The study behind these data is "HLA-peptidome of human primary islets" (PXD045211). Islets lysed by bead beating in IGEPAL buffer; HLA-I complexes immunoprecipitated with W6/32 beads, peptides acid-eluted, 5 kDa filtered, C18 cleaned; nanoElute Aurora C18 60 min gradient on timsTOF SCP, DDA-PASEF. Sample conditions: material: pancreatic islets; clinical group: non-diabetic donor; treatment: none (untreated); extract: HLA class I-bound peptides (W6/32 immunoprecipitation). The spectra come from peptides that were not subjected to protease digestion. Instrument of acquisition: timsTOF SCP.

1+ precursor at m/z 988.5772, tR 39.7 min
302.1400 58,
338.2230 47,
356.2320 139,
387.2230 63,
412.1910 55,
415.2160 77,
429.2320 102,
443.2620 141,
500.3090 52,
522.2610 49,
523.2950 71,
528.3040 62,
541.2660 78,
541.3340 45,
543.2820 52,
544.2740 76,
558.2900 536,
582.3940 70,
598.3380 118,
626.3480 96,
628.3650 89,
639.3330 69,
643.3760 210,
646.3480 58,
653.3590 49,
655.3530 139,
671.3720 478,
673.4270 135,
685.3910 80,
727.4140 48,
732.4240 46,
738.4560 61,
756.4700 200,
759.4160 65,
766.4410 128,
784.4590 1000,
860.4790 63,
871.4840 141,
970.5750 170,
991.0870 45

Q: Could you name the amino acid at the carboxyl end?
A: V (valine).

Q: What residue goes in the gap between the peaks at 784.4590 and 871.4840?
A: Between the peaks lies a gap of 87.0250, matching serine (S), for which the residue mass is 87.0320.

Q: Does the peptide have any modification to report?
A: No modification to report.

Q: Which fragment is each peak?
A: [(732.4240, "y7"), (860.4790, "y8"), (356.2320, "b3"), (443.2620, "b4"), (558.2900, "b5"), (671.3720, "b6"), (784.4590, "b7"), (871.4840, "b8"), (528.3040, "y5-H2O"), (541.2660, "b5-NH3"), (653.3590, "b6-H2O"), (766.4410, "b7-H2O"), (643.3760, "a6"), (756.4700, "a7"), (970.5750, "p-H2O"), (302.1400, "int VSD"), (415.2160, "int VSDL"), (429.2320, "int SDLI")]

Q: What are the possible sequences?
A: KQVSDLISV
Confidence: very high

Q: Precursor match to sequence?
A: With a calculated m/z of 988.5673, the error comes to +10.0 ppm.

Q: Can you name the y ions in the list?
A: y7 and y8.

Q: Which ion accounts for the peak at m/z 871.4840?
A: m/z 871.4840, ion b8, the first 8 residues (KQVSDLIS), charge 1+.

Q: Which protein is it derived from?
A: Probable ATP-dependent RNA helicase DDX5 (DDX5, P17844), residues 451 to 459.